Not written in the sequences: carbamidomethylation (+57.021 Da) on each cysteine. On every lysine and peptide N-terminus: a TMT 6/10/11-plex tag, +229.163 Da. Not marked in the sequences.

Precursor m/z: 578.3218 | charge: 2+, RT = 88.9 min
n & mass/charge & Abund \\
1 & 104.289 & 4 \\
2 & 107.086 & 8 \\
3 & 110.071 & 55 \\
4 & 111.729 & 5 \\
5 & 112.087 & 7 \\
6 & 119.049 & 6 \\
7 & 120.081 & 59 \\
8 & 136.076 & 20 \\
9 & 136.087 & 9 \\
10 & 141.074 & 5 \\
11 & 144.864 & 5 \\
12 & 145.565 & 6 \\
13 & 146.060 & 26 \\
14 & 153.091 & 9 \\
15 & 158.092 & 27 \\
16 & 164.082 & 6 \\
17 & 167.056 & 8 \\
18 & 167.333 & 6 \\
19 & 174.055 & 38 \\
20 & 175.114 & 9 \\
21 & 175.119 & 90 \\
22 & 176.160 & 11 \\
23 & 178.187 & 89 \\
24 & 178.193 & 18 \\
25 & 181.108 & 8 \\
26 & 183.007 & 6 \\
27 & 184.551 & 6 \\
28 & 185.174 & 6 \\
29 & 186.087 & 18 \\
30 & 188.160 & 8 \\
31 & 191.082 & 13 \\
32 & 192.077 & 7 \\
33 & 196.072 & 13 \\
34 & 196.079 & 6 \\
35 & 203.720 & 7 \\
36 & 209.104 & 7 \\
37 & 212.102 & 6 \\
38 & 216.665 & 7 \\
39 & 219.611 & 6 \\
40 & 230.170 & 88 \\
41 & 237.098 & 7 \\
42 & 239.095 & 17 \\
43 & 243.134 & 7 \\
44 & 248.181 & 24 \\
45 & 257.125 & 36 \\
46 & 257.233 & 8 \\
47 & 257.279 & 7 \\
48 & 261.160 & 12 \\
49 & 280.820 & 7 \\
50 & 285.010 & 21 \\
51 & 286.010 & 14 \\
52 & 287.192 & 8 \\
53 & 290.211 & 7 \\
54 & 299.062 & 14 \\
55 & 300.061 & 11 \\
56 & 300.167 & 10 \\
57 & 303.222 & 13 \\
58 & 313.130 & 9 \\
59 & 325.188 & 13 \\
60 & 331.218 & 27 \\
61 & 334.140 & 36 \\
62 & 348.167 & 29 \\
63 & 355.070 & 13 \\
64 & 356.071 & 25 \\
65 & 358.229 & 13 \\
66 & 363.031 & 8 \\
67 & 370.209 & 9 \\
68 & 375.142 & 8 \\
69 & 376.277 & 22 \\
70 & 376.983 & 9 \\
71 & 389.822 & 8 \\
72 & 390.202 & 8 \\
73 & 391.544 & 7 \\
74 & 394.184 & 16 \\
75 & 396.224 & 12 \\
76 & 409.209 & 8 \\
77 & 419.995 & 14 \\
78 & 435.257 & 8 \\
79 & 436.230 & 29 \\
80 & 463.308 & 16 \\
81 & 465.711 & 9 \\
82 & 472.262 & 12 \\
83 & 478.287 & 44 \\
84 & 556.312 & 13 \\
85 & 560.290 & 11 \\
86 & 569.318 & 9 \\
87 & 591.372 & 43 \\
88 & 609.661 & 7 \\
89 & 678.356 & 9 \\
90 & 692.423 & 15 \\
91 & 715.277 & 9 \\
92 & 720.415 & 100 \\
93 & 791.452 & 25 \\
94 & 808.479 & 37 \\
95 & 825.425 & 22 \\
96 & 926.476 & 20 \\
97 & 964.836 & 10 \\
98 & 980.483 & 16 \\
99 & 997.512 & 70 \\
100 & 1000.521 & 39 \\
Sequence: TFLEAW(kyn)R
Probability: 90%
Next best: none
Formula: C51[13C]4H83N12[15N]O14
Precursor error: +0.3 ppm
Matched intensity: 35%
Backbone bonds with an ion: 6 of 6
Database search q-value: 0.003
Taxon: Homo sapiens
Precursor neutral mass: 1154.629 Da
Stretches of unproven order: none
Ion assignments:
imm R-NH3	112.087
imm F	120.081
y1-NH3	158.092
y1	175.119
intact tag	230.170
a1	303.222
b1	331.218
y2-NH3	348.167
int(FLE)	390.202
y3	436.230
b2	478.287
precursor-H2O^2	569.318
b3	591.372
y5	678.356
a4	692.423
b4	720.415
b5	791.452
y6	825.425

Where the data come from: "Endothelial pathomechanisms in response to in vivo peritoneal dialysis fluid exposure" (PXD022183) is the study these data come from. The analysed material came from Homo sapiens. Cleaved with trypsin. Recorded with HCD fragmentation (instrument: Q Exactive).